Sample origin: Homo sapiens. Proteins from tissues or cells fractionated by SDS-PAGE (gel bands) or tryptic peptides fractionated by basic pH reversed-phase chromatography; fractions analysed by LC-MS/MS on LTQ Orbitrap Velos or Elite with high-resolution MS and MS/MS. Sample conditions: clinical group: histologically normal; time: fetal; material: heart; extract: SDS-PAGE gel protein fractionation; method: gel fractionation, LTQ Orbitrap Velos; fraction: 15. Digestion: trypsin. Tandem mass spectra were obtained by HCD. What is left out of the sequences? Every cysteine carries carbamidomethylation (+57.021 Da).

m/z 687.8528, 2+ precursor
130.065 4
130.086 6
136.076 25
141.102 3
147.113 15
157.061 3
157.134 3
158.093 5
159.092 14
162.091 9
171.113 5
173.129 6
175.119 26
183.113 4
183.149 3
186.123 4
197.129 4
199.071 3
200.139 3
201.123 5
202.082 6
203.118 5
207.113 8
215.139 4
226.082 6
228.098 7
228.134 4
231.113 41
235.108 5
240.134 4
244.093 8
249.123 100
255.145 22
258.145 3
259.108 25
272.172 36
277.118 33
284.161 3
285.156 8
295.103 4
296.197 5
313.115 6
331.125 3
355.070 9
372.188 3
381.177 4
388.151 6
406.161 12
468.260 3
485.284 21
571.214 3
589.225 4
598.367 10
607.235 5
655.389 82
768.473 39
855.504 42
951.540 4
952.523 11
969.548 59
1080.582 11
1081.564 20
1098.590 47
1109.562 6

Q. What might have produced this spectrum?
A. [+42.0106]-SFENSLGINVPR (prob. 99%)

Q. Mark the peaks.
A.
mz,ion
175.119,y1
272.172,y2
485.284,y4
598.367,y5
655.389,y6
768.473,y7
855.504,y8
969.548,y9
1098.590,y10
277.118,b2
406.161,b3
607.235,b5
158.093,y1-NH3
255.145,y2-NH3
468.260,y4-NH3
951.540,y9-H2O
952.523,y9-NH3
1080.582,y10-H2O
1081.564,y10-NH3
259.108,b2-H2O
388.151,b3-H2O
589.225,b5-H2O
249.123,a2
171.113,internal-LG
173.129,internal-SL-CO
183.113,internal-SL-H2O
197.129,internal-VP
200.139,internal-IN-CO
201.123,internal-SL
202.082,internal-NS
226.082,internal-EN-H2O
228.134,internal-IN
240.134,internal-SLG-H2O
244.093,internal-EN
258.145,internal-SLG
285.156,internal-GIN
313.115,internal-ENS-H2O
331.125,internal-ENS
372.188,internal-NSLG

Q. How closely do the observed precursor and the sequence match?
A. The expected m/z is 687.8542, making the error -2.1 ppm.